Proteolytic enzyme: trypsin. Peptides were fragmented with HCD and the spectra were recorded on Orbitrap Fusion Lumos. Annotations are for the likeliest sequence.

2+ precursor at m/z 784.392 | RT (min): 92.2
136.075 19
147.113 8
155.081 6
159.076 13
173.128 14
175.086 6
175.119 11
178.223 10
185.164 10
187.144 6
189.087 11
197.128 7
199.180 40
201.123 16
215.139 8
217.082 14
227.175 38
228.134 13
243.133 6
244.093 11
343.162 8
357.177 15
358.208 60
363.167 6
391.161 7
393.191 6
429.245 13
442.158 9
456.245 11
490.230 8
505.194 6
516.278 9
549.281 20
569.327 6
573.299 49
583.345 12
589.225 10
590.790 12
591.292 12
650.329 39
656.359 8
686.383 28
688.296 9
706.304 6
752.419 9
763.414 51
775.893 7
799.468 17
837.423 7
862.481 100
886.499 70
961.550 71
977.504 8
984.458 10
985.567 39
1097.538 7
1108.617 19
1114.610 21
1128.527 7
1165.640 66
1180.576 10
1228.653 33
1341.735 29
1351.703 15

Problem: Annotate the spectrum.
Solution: 175.119 y(1) | 393.191 y(3) | 549.281 y(5) | 650.329 y(6) | 763.414 y(7) | 862.481 y(8) | 961.550 y(9) | 1108.617 y(10) | 1165.640 y(11) | 1351.703 y(13) | 217.082 b(2) | 706.304 b(7) | 442.158 b(5)-18 | 589.225 b(6)-18 | 688.296 b(7)-18 | 189.087 a(2) | 244.093 internal-DAG | 391.161 internal-DAGF

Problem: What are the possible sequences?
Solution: SEDAGFVVITGVMSR - confident, 99%
Another precursor seems to contribute: LILNEVSLLGSAPGGK/2 at m/z 784.46, with 147.113 y(1) | 227.175 b(2) | 358.208 y(4) | 429.245 y(5) | 516.278 y(6) | 573.299 y(7) | 583.345 b(5) | 686.383 y(8) | 799.468 y(9) | 886.499 y(10) | 985.567 y(11) | 1114.610 y(12) | 1228.653 y(13) | 1341.735 y(14)